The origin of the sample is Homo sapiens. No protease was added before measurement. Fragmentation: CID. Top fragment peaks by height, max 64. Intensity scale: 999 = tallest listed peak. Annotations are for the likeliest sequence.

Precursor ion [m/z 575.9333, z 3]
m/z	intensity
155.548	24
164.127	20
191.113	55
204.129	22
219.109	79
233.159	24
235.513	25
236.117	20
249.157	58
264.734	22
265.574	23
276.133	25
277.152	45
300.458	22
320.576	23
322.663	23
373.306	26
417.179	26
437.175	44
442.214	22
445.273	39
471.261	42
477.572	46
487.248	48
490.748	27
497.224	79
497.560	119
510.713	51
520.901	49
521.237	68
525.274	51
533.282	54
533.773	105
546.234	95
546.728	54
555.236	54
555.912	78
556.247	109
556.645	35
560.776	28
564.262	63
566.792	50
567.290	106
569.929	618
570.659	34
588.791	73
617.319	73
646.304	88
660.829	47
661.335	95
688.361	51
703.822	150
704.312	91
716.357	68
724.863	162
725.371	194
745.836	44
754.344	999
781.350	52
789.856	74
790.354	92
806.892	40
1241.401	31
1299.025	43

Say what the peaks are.
b2	219.109
int. FAG	276.133
b4-H2O	417.179
b8-H2O++	437.175
y5	445.273
b9-H2O++	510.713
b10-H2O++	546.234
b10++	555.236
precursor-H2O+++	569.929
y12++	588.791
y7	617.319
y13++	646.304
y8	688.361
y14++	703.822
y15-NH3++	745.836
y15++	754.344
b15-H2O++	781.350
y16++	789.856
b15++	790.354

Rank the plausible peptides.
FATDDGFHFAGDGKLGA
P(correct): 99%

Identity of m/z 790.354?
m/z 790.354 is assigned as b15++, that is, the first 15 residues (FATDDGFHFAGDGKL), charge 2+.

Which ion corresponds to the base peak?
The ion at m/z 754.344 is y15++, corresponding to the last 15 residues (TDDGFHFAGDGKLGA), charge 2+.